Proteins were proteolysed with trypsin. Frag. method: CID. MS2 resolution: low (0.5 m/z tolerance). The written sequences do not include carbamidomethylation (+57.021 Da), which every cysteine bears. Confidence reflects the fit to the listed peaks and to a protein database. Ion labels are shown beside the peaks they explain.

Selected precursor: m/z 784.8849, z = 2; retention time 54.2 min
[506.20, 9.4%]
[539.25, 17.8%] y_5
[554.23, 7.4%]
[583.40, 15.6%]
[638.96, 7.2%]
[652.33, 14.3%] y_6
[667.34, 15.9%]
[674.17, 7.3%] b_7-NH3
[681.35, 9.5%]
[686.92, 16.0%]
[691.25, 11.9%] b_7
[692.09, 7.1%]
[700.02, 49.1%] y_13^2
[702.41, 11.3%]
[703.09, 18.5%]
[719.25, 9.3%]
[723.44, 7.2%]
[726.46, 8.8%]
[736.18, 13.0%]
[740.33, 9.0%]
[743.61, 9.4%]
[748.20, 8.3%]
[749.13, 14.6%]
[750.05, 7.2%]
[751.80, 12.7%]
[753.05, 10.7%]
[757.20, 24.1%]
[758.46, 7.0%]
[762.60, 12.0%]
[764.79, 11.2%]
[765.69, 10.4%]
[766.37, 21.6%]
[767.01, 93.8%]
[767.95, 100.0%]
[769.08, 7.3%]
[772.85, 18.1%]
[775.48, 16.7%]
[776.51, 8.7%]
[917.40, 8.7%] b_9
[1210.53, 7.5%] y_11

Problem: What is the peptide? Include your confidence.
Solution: AVTSGDCLLIM[Oxidation]GSTK, probability 99%

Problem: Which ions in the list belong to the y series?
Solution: y5, y6, y11 and y13.

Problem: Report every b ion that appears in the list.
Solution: b7 and b9.